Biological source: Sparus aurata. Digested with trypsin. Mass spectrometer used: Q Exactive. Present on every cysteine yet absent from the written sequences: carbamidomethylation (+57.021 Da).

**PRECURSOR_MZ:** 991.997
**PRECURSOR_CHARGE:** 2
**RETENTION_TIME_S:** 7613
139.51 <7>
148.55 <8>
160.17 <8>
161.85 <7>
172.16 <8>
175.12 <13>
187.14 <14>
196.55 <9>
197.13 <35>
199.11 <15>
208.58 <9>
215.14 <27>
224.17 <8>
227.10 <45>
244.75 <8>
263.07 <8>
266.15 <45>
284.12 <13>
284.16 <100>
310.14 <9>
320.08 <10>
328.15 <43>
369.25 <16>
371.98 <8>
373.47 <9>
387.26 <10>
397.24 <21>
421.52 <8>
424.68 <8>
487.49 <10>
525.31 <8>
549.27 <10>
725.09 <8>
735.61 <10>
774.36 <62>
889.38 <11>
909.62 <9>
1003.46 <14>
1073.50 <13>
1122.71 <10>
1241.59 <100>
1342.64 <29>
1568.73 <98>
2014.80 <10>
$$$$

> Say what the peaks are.
175.12 y1 +R, 774.36 y5, 889.38 y6 +D, 1073.50 y8 +AI, 1241.59 y10 +PA, 1342.64 y11 +T, 1568.73 y13 +PE, 215.14 b2 +LT, 197.13 b2-H2O, 284.16 b3-H2O, 397.24 b4-H2O, 187.14 a2, 199.11 internal TP, 227.10 internal PE, 310.14 internal PET-H2O, 328.15 internal PET

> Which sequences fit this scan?
LTSLPETPAAIDWSYYR (prob. 0.99)

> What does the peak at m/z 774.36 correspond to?
m/z 774.36, ion y5, the last 5 residues (WSYYR), charge 1+.

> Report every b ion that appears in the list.
b2.